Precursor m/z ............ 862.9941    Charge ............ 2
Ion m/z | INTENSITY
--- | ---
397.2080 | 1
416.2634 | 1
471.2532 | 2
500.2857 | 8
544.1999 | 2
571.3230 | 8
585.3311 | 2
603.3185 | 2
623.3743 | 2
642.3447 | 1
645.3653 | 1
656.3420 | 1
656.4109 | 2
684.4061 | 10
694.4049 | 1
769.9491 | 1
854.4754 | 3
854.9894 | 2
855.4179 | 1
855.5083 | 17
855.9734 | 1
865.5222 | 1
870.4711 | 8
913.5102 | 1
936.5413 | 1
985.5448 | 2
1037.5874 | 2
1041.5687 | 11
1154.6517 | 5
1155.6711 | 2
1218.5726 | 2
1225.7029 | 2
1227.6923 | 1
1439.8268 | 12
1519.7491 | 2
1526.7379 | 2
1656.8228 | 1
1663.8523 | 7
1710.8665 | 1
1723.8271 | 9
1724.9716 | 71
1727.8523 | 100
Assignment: WVK[hydroxyisobutyryl]ALGEPLSAAQLR
Probability: 90%
Competing matches: none
Formula: C79H129N21O22
Precursor error: +6.7 ppm
Matched intensity: 51%
Cleavages seen: 8 of 14
From protein: Cholinephosphotransferase 1 (Chpt1, Q8C025)
Location: 13-27
Protein's organism: Mus musculus
Observed mass: 1723.974 Da
Assigned peaks: {"397.2080": "internal LGEP", "416.2634": "y3", "500.2857": "b3", "571.3230": "b4", "645.3653": "y6", "656.4109": "a5", "684.4061": "b5", "769.9491": "y14 2+", "854.4754": "parent-NH3 2+", "855.5083": "y8", "870.4711": "b7", "1041.5687": "y10", "1154.6517": "y11", "1225.7029": "y12", "1439.8268": "y13", "1724.9716": "parent"}

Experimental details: Sample organism: Mus musculus. Sample conditions: material: kidney. Protease for the digest: trypsin. The instrument was timsTOF Pro. Fragments with a clear isotope pattern were recalculated as singly charged ions.